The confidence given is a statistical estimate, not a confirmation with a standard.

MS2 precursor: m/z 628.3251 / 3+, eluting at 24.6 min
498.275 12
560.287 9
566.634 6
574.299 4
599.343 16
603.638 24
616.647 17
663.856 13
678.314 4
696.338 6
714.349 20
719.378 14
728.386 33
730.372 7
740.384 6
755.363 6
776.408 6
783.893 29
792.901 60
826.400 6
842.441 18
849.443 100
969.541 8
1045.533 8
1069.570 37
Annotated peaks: 498.28 = y4, 714.35 = y6 +TD, 842.44 = y7 +K, 1069.57 = y10 +GGI, 599.34 = y11++ +K, 663.86 = y12++ +E, 728.39 = y13++ +E, 792.90 = y14++ +E, 849.44 = y15++ +L, 566.63 = y15+++, 696.34 = y6-H2O, 719.38 = y13-H2O++, 783.89 = y14-H2O++
Candidates:
* GQLEEEKGGIKTDGFFK | 99%
Modified residues: none | Molecular formula: C84H131N21O28 | Monoisotopic mass: 1881.9472 Da | Error: +3.3 ppm | Intensity explained: 77% | Cleavages seen: 9 of 16 | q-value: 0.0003 | Stretches of unproven order: G1-Q2, G8-I10, T12-D13, G14-K17

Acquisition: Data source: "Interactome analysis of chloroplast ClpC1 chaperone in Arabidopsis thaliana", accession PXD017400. Material from Arabidopsis thaliana was analysed. Recorded for this sample: material: rosette leaf, StrepTactin affinity eluate. The peptides come from proteins digested with trypsin. Instrument of acquisition: Q Exactive.